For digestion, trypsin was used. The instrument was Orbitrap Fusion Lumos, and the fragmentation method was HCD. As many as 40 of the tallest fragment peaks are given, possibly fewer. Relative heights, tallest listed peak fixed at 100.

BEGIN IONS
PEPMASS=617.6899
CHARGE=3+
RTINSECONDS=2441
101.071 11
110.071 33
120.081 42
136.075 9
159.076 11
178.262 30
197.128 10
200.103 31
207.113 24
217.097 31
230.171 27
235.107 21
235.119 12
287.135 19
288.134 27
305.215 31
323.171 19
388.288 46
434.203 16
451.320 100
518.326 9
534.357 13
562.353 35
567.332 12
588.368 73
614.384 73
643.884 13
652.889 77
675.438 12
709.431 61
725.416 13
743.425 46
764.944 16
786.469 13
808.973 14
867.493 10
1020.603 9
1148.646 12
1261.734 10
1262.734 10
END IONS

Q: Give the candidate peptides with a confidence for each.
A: FSAQLEK(+304.21)EYK(+304.21)
Certainty: 99%

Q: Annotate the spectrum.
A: 451.320 [y1]; 652.889 [y5++]; 614.384 [y2]; 588.368 [y4++]; 709.431 [y6++]; 743.425 [y3]; 120.081 [immonium F]; 562.353 [internal EK(+304.21)]; 200.103 [internal AQ]; 305.215 [intact tag]; 217.097 [b2-H2O]; 288.134 [b3-H2O]; 207.113 [a2]; 235.107 [b2]; 287.135 [internal SAQ]; 434.203 [b4]; 764.944 [y7-NH3++]; 808.973 [y8++]; 643.884 [y5-H2O++]; 725.416 [y3-H2O]; 534.357 [internal EK(+304.21)-CO]; 675.438 [internal LEK(+304.21)]; 159.076 [internal SA]; 101.071 [immonium Q]; 136.075 [immonium Y]

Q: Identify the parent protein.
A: Glycogen phosphorylase, brain form (Pygb, Q8CI94), residues 546 to 555.

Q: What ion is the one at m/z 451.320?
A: You are looking at y1 at m/z 451.320, which corresponds to the last residue (K), charge 1+.

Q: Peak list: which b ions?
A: b2 and b4.

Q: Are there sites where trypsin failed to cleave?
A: 1 in total, after K7.